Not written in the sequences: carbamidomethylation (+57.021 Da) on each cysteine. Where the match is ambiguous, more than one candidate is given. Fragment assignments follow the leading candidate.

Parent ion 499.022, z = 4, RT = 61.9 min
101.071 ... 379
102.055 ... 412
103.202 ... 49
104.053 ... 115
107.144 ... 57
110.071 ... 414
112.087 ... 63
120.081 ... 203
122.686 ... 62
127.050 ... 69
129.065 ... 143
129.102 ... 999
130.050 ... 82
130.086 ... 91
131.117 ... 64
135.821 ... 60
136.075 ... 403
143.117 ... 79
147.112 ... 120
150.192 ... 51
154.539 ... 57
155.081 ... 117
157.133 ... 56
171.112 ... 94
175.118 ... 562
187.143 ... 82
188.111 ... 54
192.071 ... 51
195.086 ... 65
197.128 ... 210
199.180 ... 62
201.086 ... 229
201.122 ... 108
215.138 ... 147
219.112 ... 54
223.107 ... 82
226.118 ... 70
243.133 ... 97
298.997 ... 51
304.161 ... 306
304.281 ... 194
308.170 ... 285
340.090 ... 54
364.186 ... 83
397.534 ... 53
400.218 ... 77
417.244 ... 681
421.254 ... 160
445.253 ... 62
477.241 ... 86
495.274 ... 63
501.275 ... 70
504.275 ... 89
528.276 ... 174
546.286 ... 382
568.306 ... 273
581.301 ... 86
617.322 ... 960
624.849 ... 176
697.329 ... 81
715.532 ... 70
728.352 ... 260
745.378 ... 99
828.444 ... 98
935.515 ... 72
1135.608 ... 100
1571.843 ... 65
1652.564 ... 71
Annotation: 101.071 [imm Q] | 102.055 [imm E] | 110.071 [imm H] | 112.087 [imm R-NH3] | 143.117 [a2] | 171.112 [b2] | 175.118 [y1] | 195.086 [internal-GH] | 201.086 [internal-EA] | 215.138 [internal-EI-CO] | 243.133 [internal-EI] | 304.161 [y2] | 308.170 [b3] | 364.186 [y6-H2O++] | 400.218 [y3-NH3] | 417.244 [y3] | 421.254 [b4] | 495.274 [b9-NH3++] | 528.276 [y4-H2O] | 546.286 [y4] | 568.306 [b10++] | 617.322 [y5] | 624.849 [b11++] | 728.352 [y6-NH3] | 745.378 [y6] | 1135.608 [b10]
Proposed sequence: LGHLKKEEAEIQAELER (confidence 99%)
Mods: none
Elemental formula: C86H145N25O29
Bond coverage: 10 of 16
Observed mass: 1992.059 Da
Order not fixed by the main ion series: L1-G2, K5-E10

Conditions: The sample was taken from Homo sapiens. Experimental condition: strain: HEK293T; material: cells, streptavidin pull-down of biotinylated proteins; treatment: biotin; dose: 500 µM biotin; time: 3 h biotin labelling; medium: DMEM with 10% fetal bovine serum. Cleaved with trypsin. Spectra were recorded on LTQ Orbitrap Velos using HCD fragmentation.